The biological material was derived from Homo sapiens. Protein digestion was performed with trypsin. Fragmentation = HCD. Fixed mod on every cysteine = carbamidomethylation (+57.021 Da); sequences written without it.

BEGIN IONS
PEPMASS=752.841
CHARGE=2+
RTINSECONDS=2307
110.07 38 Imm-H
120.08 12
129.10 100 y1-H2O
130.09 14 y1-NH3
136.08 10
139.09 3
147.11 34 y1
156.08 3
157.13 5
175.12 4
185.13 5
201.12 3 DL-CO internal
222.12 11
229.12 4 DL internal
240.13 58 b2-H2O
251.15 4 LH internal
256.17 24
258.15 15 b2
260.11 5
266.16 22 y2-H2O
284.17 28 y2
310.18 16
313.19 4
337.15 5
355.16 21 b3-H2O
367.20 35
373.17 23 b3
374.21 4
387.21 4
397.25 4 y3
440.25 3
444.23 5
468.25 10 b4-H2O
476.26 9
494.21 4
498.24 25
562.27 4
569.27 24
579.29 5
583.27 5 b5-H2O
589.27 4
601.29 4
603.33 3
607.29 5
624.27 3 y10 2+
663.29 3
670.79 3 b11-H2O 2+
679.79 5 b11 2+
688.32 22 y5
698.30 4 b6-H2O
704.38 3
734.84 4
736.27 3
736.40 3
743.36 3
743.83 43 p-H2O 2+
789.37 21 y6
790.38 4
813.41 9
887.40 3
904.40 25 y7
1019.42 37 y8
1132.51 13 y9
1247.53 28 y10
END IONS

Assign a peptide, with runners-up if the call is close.
* EKDLDDTCMLHK (0.99)

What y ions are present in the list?
y1, y2, y3, y5, y6, y7, y8, y9 and y10.

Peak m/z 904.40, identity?
m/z 904.40 is assigned as y7, that is, the last 7 residues (DTCMLHK), charge 1+.

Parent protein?
Histone-lysine N-methyltransferase SETD2 (SETD2, Q9BYW2), residues 729 to 740.